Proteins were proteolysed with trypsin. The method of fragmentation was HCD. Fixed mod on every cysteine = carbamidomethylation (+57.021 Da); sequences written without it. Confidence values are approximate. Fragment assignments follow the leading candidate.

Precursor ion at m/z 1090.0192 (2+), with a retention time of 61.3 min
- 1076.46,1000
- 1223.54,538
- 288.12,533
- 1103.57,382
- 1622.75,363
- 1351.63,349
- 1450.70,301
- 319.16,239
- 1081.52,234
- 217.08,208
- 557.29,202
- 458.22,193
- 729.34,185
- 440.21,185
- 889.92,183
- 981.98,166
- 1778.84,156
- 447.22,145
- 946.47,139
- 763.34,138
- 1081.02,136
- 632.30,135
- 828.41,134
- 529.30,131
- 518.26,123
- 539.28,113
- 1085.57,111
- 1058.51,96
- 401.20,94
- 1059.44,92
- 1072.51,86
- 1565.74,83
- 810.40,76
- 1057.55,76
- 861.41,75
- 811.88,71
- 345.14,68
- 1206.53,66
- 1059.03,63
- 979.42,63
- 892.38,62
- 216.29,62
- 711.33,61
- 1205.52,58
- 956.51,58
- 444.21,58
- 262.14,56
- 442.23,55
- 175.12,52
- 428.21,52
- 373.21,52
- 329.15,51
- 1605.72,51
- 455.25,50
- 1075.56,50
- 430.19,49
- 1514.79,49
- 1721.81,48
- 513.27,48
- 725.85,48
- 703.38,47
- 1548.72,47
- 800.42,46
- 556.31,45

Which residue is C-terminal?
Lysine, K.

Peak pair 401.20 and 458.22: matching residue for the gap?
A gap of 57.02 fits glycine (G), residue mass 57.02.

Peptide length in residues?
21 residues in total.

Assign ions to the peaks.
1076.46 y10 | 1223.54 y11 | 288.12 b3 | 1103.57 b11 | 1622.75 y15 | 1351.63 y12 | 1450.70 y13 | 319.16 y3 | 1081.52 precursor-17^2 | 217.08 b2 | 557.29 b6 | 458.22 b5 | 729.34 b8 | 440.21 b5-18 | 889.92 y17^2 | 981.98 y19^2 | 1778.84 y17 | 447.22 y4 | 946.47 y18^2 | 763.34 y7 | 1081.02 precursor-18^2 | 632.30 y6 | 828.41 b9 | 529.30 a6 | 518.26 y5 | 539.28 b6-18 | 1085.57 b11-18 | 401.20 b4 | 1059.44 y10-17 | 810.40 b9-18 | 861.41 y16^2 | 811.88 y15^2 | 979.42 y9 | 892.38 y8 | 711.33 b8-18 | 1205.52 y11-18 | 956.51 b10 | 262.14 y2 | 373.21 a4 | 329.15 int. GVGD | 1605.72 y15-17 | 430.19 y4-17 | 1721.81 y16 | 725.85 y13^2 | 800.42 a9

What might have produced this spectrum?
SEALGVGDVKFPSEMNAQGDK (99%)

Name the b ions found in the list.
b2, b3, b4, b5, b6, b8, b9, b10 and b11.

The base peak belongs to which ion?
For m/z 1076.46, the assignment is y10: the last 10 residues (PSEMNAQGDK), charge 1+.

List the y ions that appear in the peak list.
y2, y3, y4, y5, y6, y7, y8, y9, y10, y11, y12, y13, y15, y16, y17, y18 and y19.

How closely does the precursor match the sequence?
The calculated m/z equals 1090.0204; accordingly, the error equals -1.1 ppm.